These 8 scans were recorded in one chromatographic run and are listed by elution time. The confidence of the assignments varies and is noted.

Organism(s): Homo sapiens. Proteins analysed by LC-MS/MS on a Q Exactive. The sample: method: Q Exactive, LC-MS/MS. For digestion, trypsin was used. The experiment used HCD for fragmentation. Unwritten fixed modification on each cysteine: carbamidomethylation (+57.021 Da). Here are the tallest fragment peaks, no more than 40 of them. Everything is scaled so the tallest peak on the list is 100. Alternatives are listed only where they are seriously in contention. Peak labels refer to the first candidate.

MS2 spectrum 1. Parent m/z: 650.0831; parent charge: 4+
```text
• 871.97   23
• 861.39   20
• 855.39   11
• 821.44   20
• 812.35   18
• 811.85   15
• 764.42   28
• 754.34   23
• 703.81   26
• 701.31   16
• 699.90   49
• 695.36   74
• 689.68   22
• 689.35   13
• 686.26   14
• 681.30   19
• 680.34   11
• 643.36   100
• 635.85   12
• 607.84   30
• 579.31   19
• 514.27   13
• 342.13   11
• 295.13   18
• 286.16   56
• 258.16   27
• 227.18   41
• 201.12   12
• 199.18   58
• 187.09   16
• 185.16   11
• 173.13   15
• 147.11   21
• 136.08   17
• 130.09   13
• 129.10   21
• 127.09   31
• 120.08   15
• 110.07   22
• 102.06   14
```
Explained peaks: y1 +K 147.11; y10^2 607.84; y11^2 +A 643.36; y12^2 +I 699.90; y13^2 +E 764.42; y14^2 +N 821.44; y15^2 +T 871.97; y18^3 +PN[+0.9840]E 695.36; b2 +VW 286.16; b4 +LD 514.27; b7 +PN[+0.9840]E 855.39; y1-H2O 129.10; y1-NH3 130.09; a2 258.16; PN[+0.9840]E internal 342.13; PN[+0.9840]ETNE internal 686.26; immonium E 102.06
Top hit: VWLDPN[+0.9840]ETNEIANANSRQQIRK
Posterior probability: 0.90
Elemental formula: C110H177N35O38
Error: +1.5 ppm
Explained intensity: 53%
Neutral mass: 2596.303 Da

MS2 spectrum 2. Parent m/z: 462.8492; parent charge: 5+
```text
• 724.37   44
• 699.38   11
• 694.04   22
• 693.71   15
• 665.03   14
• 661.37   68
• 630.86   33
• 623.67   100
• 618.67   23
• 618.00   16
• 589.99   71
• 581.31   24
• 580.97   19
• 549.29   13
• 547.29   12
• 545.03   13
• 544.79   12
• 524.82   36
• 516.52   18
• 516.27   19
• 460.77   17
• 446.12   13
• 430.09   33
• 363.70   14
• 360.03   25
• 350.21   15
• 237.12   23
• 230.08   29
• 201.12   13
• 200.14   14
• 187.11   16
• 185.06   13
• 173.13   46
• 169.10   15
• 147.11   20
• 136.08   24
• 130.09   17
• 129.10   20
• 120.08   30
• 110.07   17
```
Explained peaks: y1 +K 147.11; y8^2 524.82; y8^3 350.21; y10^2 +PD 630.86; y14^3 589.99; y15^3 +T 623.67; y16^3 +L 661.37; y17^3 +N 699.38; y1-H2O 129.10; y1-NH3 130.09; a2 187.11; DN internal 230.08; immonium F 120.08; immonium Y 136.08
Top hit: VDNLTYRTSPDTLRRVFEK
Posterior probability: 0.90
Elemental formula: C101H164N30O32
Error: -1.4 ppm
Explained intensity: 49%
Neutral mass: 2309.210 Da

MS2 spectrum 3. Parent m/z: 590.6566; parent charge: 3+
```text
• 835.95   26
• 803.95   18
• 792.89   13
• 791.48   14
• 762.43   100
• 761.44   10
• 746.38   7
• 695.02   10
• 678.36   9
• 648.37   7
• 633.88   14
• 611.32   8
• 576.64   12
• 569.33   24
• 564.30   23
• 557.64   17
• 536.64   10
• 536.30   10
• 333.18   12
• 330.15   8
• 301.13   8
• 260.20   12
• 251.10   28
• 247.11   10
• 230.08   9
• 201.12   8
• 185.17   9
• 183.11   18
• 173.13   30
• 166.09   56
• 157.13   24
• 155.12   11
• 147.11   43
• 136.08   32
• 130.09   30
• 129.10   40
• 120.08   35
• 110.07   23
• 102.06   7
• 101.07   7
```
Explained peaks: y1 +K 147.11; y3 +GE 333.18; y7 761.44; y11^2 633.88; y14^2 +GAE 762.43; y15^2 +M[+15.9949] 835.95; y15^3 557.64; b2 +VM[+15.9949] 247.11; y1-H2O 129.10; y1-NH3 130.09; y15-CH4SO^2 803.95; b2-CH4SO 183.11; precursor-CH4SO^3 569.33; immonium E 102.06; immonium H 110.07
Top hit: VM[+15.9949]GAELRHVLTTLGEK
Posterior probability: 0.90
Elemental formula: C76H132N22O24S
Error: -1.5 ppm
Explained intensity: 49%
Neutral mass: 1768.948 Da

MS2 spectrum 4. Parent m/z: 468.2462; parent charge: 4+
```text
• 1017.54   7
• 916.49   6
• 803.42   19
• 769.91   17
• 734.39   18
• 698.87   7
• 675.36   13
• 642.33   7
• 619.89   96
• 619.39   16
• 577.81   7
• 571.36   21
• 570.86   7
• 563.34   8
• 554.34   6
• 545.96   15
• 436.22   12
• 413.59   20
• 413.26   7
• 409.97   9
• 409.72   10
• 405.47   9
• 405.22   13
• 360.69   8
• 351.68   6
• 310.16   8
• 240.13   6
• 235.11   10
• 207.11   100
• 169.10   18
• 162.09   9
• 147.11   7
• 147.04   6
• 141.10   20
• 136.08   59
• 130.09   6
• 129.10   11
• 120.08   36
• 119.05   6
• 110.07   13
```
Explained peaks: y1 +K 147.11; y5 675.36; y6 +Q 803.42; y7 +I 916.49; y8 +T 1017.54; y9^2 +H 577.81; y10^2 +E 642.33; y11^2 +I 698.87; y12^2 +A 734.39; y13^2 +A 769.91; y14^3 +P 545.96; y14^4 409.72; b2 +SF 235.11; y1-H2O 129.10; y1-NH3 130.09; a2 207.11; PA-CO internal 141.10; PA internal 169.10; PAA internal 240.13; immonium H 110.07; immonium F 120.08; y14^4 M+1 409.97
Top hit: SFPAAIEHTIQWARDK
Posterior probability: 0.99
Elemental formula: C85H128N24O24
Error: +1.3 ppm
Explained intensity: 53%
Neutral mass: 1868.956 Da

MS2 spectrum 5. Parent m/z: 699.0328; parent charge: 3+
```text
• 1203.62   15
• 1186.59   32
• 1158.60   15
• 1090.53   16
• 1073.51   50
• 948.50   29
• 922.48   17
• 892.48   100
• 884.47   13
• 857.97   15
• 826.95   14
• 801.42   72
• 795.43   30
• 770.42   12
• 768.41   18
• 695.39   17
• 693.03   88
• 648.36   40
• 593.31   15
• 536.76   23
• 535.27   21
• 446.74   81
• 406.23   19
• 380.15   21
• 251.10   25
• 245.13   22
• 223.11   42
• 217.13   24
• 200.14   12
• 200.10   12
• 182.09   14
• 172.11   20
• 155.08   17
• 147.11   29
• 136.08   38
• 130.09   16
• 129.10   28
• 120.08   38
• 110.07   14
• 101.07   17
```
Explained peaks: y1 +K 147.11; y4 +TSA 406.23; y5 +E 535.27; y6 +I 648.36; y7 +F 795.43; y8 +P 892.48; y8^2 446.74; y14^2 770.42; y15^2 +L 826.95; y16^2 +D 884.47; y17^2 +Q 948.50; b2 +QA 200.10; b10 1090.53; b11 +I 1203.62; y1-H2O 129.10; y1-NH3 130.09; y2-H2O 200.14; b2-H2O 182.09; b10-NH3 1073.51; b10-H2O^2 536.76; b11-NH3 1186.59; b11-H2O^2 593.31; a1 101.07; a2 172.11; precursor-H2O^3 693.03; PF-CO internal 217.13; SY-CO internal 223.11; PF internal 245.13; SY internal 251.10; immonium F 120.08; immonium Y 136.08
Top hit: QAQDLARSYGIPFIETSAK
Posterior probability: 0.99
Elemental formula: C93H147N25O30
Error: +1.0 ppm
Explained intensity: 82%
Neutral mass: 2094.077 Da

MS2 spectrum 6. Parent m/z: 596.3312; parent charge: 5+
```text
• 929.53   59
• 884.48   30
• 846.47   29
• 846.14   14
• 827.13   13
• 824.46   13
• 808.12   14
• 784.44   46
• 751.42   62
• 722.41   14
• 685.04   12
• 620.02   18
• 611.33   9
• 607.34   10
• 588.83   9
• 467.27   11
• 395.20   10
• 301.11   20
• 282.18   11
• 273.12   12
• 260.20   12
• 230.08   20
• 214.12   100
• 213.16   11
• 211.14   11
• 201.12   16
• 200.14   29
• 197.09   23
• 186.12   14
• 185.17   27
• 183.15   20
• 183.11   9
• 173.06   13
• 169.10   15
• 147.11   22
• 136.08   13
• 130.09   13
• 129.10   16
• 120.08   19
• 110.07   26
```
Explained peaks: y1 +K 147.11; y2 +L 260.20; y16^2 824.46; y18^2 +PI 929.53; y18^3 620.02; y21^3 +LGH 722.41; y22^3 +S 751.42; y23^3 +V 784.44; y24^3 +A 808.12; y25^3 +G 827.13; y26^3 +G 846.14; y27^3 +N[+0.9840] 884.48; b2 +VN 214.12; y1-H2O 129.10; y1-NH3 130.09; b2-NH3 197.09; a2 186.12; N[+0.9840]G internal 173.06; SL-H2O internal 183.11; PI-CO internal 183.15; IV-CO internal 185.17; SL internal 201.12; PI internal 211.14; IV internal 213.16; N[+0.9840]GG internal 230.08; N[+0.9840]GGA internal 301.11; SLGH internal 395.20; immonium H 110.07; y26^3 M+1 846.47
Top hit: VNIN[+0.9840]GGAVSLGHPIGMSGARIVGHLTHALK
Posterior probability: 0.75
Close rivals: VNINGGAVSLGHPIGMSGARIVGHLTHALK via the M+1 peak - 0.10
The 1 Da shift has two readings: isotope or deamidation.
Neutral mass: 2976.620 Da

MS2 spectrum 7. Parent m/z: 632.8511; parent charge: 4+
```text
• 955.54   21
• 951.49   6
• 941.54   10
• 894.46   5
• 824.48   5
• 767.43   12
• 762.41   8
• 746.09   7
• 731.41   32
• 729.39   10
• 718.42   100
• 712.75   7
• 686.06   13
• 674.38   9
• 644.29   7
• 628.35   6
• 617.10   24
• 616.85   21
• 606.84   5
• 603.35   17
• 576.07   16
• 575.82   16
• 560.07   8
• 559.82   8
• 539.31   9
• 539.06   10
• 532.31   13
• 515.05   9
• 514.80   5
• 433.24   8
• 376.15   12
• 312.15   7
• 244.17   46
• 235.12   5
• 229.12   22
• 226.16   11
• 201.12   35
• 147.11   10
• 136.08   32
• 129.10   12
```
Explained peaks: y1 +K 147.11; y2 +P 244.17; y7 824.48; y19^3 686.06; y20^3 +P 718.42; y20^4 539.06; y21^3 +M[+15.9949] 767.43; y21^4 575.82; b2 +DL 229.12; b3 +M[+15.9949] 376.15; b20^3 729.39; b21^3 +V 762.41; y1-H2O 129.10; y2-H2O 226.16; b3-CH4SO 312.15; a2 201.12; precursor-CH4SO^4 616.85; precursor-H2O^4 628.35; PH internal 235.12; y20^4 M+1 539.31; y21^4 M+1 576.07; precursor-CH4SO^4 M+1 617.10
Top hit: DLM[+15.9949]PHDLARAALTGLLHRTSVPK
Posterior probability: 0.90
Elemental formula: C110H186N34O32S
Error: +2.4 ppm
Explained intensity: 66%
Neutral mass: 2527.375 Da

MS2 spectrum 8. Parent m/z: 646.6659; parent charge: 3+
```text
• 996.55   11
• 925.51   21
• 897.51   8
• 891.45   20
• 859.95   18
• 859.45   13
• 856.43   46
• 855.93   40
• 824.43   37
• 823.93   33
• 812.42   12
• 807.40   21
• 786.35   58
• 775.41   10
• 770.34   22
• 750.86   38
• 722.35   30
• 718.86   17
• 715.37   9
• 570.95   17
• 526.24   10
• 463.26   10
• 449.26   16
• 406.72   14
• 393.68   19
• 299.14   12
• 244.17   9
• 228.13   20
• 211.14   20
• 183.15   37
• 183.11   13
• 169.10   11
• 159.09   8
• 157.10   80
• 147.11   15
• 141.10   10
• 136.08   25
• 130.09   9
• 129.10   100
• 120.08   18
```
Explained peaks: y1 +K 147.11; y4 +TMM[+15.9949] 526.24; y6 +PY 786.35; y6^2 393.68; y11^2 750.86; y12^2 +L 807.40; y13^2 +P 855.93; y13^3 570.95; y14^2 +A 891.45; b2 +GV 157.10; b3 +A 228.13; y1-NH3 130.09; y6-CH4SO 722.35; y11-CH4SO^2 718.86; y12-CH4SO^2 775.41; y13-CH4SO^2 823.93; y14-CH4SO^2 859.45; a2 129.10; AP-CO internal 141.10; AP internal 169.10; PL-CO internal 183.15; PL internal 211.14; PLWMRQ internal 812.42; immonium Y 136.08; immonium W 159.09; y13-CH4SO^2 M+1 824.43; y13^2 M+1 856.43; y14-CH4SO^2 M+1 859.95
Top hit: GVAPLWMRQIPYTMM[+15.9949]K
Posterior probability: 0.45
Close rivals: GVAPLWMRQIPYTM[+15.9949]MK - 0.45
The peaks do not settle the modification site.
Neutral mass: 1936.976 Da